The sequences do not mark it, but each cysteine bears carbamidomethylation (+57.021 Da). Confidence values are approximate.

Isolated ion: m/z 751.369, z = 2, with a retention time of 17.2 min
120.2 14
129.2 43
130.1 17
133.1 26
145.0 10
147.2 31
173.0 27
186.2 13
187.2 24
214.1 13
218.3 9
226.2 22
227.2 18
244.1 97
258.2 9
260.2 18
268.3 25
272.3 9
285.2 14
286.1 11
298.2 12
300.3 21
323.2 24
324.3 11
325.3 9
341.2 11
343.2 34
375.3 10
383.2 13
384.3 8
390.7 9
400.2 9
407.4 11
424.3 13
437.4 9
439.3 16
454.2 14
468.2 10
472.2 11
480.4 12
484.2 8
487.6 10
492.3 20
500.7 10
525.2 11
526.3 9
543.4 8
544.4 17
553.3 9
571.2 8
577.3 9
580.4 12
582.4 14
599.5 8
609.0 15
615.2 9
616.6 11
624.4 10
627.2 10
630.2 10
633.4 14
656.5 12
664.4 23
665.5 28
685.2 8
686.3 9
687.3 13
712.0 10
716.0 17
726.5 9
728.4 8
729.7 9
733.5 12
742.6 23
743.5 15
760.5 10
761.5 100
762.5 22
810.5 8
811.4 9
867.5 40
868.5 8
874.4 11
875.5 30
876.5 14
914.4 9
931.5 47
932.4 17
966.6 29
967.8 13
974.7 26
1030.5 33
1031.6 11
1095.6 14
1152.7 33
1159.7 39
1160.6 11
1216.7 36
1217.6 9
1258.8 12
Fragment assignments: y1+ +K = 147.2; y2+ +L = 260.2; y3+ +M(ox) = 407.4; y4+ +H = 544.4; y6+ +SE = 760.5; y7+ +N = 874.4; y8+ +G = 931.5; y9+ +V = 1030.5; y10+ +E = 1159.7; y10++ = 580.4; y11+ +G = 1216.7; y11++ = 609.0; y12++ +I = 665.5; y13++ +T = 716.0; b2+ +AT = 173.0; b4+ +IG = 343.2; b5+ +E = 472.2; b6+ +V = 571.2; b11+ = 1095.6; y1-H2O+ = 129.2; b3-H2O+ = 268.3; b5-H2O+ = 454.2; b6-H2O+ = 553.3; b9-H2O+ = 811.4; a2+ = 145.0; a3+ = 258.2; a6+ = 543.4; y8+ isotope = 932.4; y9+ isotope = 1031.6; y10+ isotope = 1160.6; y11+ isotope = 1217.6
Peptide call: ATIGEVGNSEHM(ox)LK
Conf.: 99%
PTMs: oxidation on M12 | Chemical formula: C62H104N18O23S | Calculated monoisotopic mass: 1500.7242 Da | Observed mass: 1500.723 Da | Order not fixed by the main ion series: S9-E10

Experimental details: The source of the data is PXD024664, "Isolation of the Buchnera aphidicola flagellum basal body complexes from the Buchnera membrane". Sampled organism(s): Buchnera aphidicola str. APS (Acyrthosiphon pisum). Recorded for this sample: strain: APS (symbiont of Acyrthosiphon pisum); material: Buchnera cells isolated from pea aphids; host: Acyrthosiphon pisum line LSR1, 4th instar. Enzyme used for proteolysis: trypsin. Acquired on Orbitrap Fusion. Low-resolution MS/MS; allow 0.5 m/z on fragment masses.